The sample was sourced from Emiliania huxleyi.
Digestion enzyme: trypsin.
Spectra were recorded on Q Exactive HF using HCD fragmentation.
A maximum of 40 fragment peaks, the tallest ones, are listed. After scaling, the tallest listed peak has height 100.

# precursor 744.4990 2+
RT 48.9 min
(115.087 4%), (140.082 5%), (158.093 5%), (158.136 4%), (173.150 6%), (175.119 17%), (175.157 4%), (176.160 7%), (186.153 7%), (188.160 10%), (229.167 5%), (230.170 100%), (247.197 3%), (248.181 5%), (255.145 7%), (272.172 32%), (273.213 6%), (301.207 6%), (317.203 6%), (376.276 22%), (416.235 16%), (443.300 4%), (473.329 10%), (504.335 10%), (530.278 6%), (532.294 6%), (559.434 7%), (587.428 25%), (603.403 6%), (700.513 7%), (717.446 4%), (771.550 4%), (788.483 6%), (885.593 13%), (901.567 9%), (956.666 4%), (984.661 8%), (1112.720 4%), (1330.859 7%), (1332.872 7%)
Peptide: (+229.16)-K(+229.16)IANVQK(+229.16)
How sure: 0.99
Alternatives: none found
Modified residues: a TMT 6/10/11-plex tag on the N-terminus, a TMT 6/10/11-plex tag on K1 and a TMT 6/10/11-plex tag on K7
Cleavages seen: 6 of 6
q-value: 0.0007
Observed mass: 1486.983 Da
Order taken from the database: none
Interpreted peaks: 230.170 tag ion | 376.276 y1 | 443.300 b4 2+ | 504.335 y2 | 559.434 a1 | 587.428 b1 | 603.403 y3 | 700.513 b2 | 717.446 y4 | 771.550 b3 | 788.483 y5 | 885.593 b4 | 901.567 y6 | 956.666 a5 | 984.661 b5 | 1112.720 b6